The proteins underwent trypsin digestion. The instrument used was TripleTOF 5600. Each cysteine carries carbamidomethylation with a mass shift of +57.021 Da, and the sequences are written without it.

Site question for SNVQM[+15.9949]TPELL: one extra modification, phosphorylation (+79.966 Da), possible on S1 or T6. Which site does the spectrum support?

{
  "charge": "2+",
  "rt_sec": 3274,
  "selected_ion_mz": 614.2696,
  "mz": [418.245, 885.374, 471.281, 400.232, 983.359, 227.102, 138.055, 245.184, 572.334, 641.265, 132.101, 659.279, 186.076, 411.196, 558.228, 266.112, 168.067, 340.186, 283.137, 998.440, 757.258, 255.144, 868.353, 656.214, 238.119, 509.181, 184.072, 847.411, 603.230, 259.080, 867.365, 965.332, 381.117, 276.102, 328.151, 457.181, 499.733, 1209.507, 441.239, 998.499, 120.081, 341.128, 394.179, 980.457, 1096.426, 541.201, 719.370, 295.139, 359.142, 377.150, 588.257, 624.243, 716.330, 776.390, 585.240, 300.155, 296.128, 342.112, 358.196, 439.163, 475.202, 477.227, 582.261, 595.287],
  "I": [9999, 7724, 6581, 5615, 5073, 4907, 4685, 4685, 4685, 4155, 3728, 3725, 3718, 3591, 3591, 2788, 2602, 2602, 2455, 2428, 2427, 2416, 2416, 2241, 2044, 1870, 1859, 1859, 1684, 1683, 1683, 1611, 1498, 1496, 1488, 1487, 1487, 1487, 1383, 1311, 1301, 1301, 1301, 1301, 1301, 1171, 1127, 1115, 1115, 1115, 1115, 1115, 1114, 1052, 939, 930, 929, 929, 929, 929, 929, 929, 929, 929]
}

The site is S1, and the peptide is written S[+79.9663]NVQM[+15.9949]TPELL. Agreement with b4 at 509.181, y5 at 572.334 and b5 at 656.214 is found for S1 but not for T6.

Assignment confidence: 99%
Ions assigned: 132.101 y1 | 184.072 b2-H3PO4 | 227.102 internal PE | 245.184 y2 | 276.102 internal QM[+15.9949] | 283.137 b3-H3PO4 | 328.151 internal TPE | 340.186 internal PEL | 377.150 internal QM[+15.9949]T | 381.117 b3 | 411.196 b4-H3PO4 | 471.281 y4 | 509.181 b4 | 558.228 b5-H3PO4 | 572.334 y5 | 656.214 b5 | 659.279 b6-H3PO4 | 719.370 y6 | 757.258 b6 | 847.411 y7 | 885.374 b8-H3PO4 | 965.332 b8-H2O | 983.359 b8 | 1096.426 b9